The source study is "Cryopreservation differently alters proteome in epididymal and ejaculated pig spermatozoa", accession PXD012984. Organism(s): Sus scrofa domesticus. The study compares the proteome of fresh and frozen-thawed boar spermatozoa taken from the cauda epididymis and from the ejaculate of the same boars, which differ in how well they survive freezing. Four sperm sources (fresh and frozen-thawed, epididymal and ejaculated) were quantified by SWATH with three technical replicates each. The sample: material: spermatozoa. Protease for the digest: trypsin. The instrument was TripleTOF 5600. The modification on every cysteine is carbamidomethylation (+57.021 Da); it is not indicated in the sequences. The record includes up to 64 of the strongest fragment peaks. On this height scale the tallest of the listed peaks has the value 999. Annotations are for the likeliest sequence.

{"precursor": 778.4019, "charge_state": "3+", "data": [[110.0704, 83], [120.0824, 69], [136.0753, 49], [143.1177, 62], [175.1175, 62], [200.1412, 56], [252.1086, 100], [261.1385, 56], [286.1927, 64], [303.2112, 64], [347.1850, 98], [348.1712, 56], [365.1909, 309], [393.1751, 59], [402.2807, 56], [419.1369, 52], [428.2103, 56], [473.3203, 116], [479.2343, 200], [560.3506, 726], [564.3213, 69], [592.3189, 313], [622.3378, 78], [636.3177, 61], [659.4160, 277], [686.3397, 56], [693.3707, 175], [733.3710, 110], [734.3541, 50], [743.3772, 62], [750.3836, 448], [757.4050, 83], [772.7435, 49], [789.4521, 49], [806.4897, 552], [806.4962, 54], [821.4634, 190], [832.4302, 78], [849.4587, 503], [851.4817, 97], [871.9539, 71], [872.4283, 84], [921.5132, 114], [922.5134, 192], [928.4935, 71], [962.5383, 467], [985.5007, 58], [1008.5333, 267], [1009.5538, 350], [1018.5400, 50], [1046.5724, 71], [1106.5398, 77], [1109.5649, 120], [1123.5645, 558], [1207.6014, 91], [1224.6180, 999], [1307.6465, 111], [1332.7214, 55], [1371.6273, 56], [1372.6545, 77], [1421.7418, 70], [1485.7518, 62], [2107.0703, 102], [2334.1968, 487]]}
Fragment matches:
175.1175  y1
303.2112  y2
402.2807  y3
473.3203  y4
560.3506  y5
659.4160  y6
806.4897  y7
921.5132  y8
1008.5333  y9
1123.5645  y10
1224.6180  y11
686.3397  y12^2
365.1909  b3
479.2343  b4
592.3189  b5
693.3707  b6
347.1850  b6^2
750.3836  b7
849.4587  b8
962.5383  b9
1109.5649  b10
286.1927  y2-NH3
789.4521  y7-NH3
1106.5398  y10-NH3
1207.6014  y11-NH3
734.3541  y13-NH3^2
348.1712  b3-NH3
733.3710  b7-NH3
832.4302  b8-NH3
1307.6465  b12-H2O
200.1412  a2
564.3213  a5
821.4634  a8
252.1086  int(HN)
419.1369  int(TDSD)
110.0704  imm H
120.0824  imm F
Potential peptides:
* NLHNITGVLM[Oxidation]TDSDFVSAVKR [99%]
Modifications: oxidation on M10
Matched intensity: 75%
Bonds covered: 18 of 20
Protein: A-kinase anchoring protein 4 (AKAP4, A0A286ZWH7)